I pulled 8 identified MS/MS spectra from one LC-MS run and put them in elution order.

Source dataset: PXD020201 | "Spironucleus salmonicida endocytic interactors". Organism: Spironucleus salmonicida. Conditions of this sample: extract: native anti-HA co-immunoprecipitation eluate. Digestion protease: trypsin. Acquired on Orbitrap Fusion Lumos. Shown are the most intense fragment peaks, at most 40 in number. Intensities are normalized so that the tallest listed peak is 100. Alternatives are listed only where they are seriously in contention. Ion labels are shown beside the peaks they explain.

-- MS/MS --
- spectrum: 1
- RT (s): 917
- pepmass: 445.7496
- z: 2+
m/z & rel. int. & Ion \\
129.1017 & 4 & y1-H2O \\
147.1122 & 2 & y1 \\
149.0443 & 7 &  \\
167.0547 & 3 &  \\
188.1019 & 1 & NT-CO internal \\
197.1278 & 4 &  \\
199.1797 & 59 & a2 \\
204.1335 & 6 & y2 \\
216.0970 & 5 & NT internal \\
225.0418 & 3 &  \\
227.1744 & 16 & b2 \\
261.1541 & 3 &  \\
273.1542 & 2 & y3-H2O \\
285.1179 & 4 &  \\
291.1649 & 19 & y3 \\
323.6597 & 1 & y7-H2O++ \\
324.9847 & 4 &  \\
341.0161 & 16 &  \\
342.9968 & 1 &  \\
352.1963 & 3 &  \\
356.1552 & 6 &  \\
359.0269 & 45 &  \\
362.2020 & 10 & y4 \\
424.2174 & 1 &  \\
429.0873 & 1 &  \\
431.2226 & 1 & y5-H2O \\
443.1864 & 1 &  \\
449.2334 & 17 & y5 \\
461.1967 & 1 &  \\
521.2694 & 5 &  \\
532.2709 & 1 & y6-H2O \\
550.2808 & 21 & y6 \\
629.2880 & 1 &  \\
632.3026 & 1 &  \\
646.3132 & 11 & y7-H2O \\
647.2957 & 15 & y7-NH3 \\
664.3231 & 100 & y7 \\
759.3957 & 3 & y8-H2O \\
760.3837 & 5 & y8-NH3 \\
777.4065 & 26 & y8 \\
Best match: LLNTSASGK
Chance of being right: 99%
Runners-up: nothing close
Mods: none; Share of listed intensity explained: 75%; Cleavages seen: 8 of 8; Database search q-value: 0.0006; Source protein: Kinase, SCY1 (SS50377_17229, V6LEZ7); Position in protein: 619-627; Organism: Spironucleus salmonicida

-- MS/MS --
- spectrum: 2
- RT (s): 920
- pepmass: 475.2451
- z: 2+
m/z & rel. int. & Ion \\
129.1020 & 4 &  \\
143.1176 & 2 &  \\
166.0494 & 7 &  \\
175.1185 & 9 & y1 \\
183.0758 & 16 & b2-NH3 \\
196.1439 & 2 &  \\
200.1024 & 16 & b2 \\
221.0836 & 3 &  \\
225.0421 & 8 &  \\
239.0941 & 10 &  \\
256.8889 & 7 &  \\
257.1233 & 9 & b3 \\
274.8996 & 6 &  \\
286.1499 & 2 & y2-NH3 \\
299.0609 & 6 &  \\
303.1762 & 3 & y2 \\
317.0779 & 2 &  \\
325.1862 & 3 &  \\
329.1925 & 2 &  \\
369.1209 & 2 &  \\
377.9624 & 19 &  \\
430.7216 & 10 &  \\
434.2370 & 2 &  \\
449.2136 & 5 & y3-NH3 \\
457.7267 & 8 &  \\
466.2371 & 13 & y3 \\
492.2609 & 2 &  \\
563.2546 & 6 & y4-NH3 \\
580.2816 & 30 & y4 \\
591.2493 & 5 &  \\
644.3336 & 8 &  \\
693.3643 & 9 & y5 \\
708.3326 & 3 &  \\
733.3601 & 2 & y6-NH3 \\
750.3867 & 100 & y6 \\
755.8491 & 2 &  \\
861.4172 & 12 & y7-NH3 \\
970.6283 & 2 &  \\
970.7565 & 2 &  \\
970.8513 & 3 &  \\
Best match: AQGINYQR
Chance of being right: 99%
Runners-up: nothing close
Mods: none; Share of listed intensity explained: 64%; Cleavages seen: 6 of 7; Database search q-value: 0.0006

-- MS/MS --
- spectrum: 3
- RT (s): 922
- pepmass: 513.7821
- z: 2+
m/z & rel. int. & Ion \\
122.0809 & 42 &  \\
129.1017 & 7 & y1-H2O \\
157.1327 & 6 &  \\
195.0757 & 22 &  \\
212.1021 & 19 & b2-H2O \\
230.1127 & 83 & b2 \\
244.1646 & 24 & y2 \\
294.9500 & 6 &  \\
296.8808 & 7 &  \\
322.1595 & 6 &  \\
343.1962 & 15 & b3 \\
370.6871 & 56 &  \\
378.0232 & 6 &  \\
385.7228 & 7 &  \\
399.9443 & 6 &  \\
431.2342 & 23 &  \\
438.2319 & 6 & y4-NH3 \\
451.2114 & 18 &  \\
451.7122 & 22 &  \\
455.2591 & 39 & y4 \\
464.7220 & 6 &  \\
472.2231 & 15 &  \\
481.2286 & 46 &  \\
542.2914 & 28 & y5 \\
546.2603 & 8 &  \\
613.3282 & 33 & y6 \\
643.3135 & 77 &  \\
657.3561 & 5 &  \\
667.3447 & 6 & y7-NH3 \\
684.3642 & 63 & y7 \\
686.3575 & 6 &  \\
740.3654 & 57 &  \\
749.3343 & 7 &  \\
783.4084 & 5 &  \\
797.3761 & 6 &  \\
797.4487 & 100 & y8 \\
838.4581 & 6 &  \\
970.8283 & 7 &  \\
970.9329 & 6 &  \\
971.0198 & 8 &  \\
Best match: TQLAASPNPK
Chance of being right: 99%
Runners-up: nothing close
Mods: none; Share of listed intensity explained: 46%; Cleavages seen: 6 of 9; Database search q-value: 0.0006

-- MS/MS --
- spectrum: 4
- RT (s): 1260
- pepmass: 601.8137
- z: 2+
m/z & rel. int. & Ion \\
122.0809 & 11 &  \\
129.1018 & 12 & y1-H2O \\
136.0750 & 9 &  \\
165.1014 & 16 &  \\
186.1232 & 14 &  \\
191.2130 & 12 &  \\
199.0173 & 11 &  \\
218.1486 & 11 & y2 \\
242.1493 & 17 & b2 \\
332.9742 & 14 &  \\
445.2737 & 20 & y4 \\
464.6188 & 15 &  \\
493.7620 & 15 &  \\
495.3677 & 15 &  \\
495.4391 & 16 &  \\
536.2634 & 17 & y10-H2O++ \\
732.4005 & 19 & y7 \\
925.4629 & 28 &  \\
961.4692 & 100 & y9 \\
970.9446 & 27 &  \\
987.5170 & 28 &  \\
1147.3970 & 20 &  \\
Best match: IQNDGMVNIAK
Chance of being right: 90%
Runners-up: nothing close
Mods: none; Share of listed intensity explained: 44%; Cleavages seen: 4 of 10; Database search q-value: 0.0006; Source protein: Uncharacterized protein (SS50377_14761, V6LLV6); Position in protein: 450-460; Organism: Spironucleus salmonicida

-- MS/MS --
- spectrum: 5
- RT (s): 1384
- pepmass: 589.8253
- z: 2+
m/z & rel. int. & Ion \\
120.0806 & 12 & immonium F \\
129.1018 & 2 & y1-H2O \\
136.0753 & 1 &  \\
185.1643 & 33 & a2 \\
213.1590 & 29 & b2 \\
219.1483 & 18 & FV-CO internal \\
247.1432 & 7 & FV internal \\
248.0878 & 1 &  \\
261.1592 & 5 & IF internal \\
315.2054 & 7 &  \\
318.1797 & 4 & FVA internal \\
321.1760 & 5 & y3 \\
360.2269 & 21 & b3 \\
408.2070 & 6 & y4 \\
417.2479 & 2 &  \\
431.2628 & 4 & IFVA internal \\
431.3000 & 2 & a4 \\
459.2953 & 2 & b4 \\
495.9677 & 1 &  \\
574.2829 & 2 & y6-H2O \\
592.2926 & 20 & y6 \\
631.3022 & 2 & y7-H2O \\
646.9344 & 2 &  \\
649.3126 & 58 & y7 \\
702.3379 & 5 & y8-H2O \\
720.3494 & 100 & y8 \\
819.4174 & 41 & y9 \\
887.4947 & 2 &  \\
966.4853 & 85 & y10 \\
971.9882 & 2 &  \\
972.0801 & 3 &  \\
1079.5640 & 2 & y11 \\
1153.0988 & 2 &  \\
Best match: VIFVAGPSSSSK
Chance of being right: 99%
Runners-up: nothing close
Mods: none; Share of listed intensity explained: 95%; Cleavages seen: 8 of 11; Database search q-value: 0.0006

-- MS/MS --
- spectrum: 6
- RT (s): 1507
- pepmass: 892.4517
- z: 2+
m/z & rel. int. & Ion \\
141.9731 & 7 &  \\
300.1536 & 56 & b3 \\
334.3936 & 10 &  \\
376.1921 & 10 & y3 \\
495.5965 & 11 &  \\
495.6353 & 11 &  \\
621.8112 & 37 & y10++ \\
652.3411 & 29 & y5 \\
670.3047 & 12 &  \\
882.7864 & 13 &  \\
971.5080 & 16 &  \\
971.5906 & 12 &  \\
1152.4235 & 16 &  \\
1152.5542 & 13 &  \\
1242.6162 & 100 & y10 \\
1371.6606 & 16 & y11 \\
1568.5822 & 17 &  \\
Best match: AIDIEPENHILYSNR
Chance of being right: 90%
Runners-up: nothing close
Mods: none; Share of listed intensity explained: 64%; Cleavages seen: 5 of 14; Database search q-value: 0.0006; Source protein: Stress-induced protein sti1 (SS50377_16779, V6LGQ7); Position in protein: 29-43; Organism: Spironucleus salmonicida

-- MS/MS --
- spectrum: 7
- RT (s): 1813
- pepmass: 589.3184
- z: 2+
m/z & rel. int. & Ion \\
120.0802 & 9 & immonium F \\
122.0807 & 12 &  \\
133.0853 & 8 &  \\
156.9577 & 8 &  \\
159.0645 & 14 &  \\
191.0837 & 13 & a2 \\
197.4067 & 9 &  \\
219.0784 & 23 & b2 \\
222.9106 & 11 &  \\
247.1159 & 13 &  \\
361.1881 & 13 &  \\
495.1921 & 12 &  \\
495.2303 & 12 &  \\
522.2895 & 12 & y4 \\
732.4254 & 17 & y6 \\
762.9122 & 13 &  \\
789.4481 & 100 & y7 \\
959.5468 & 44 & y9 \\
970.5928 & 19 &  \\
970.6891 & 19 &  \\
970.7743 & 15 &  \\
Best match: M[Oxidation]AGIGPLEFVK
Chance of being right: 90%
Runners-up: nothing close
Mods: oxidation on M1; Share of listed intensity explained: 55%; Cleavages seen: 4 of 10; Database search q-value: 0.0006; Source protein: Uncharacterized protein (SS50377_17356, V6LFI3); Position in protein: 479-489; Organism: Spironucleus salmonicida

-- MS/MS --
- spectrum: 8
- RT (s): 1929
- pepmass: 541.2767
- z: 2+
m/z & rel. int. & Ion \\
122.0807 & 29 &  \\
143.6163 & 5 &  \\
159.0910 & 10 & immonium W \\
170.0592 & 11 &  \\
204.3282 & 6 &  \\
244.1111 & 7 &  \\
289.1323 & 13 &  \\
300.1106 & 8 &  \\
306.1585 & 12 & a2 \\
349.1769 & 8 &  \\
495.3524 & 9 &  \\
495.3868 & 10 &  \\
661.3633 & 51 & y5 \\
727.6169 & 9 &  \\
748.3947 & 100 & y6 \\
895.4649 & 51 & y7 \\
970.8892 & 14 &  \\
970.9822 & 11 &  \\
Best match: WFSPEFLR
Chance of being right: 90%
Runners-up: nothing close
Mods: none; Share of listed intensity explained: 62%; Cleavages seen: 3 of 7; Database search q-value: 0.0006; Source protein: H(+)-transporting two-sector ATPase (SS50377_11106, V6LVP9); Position in protein: 499-506; Organism: Spironucleus salmonicida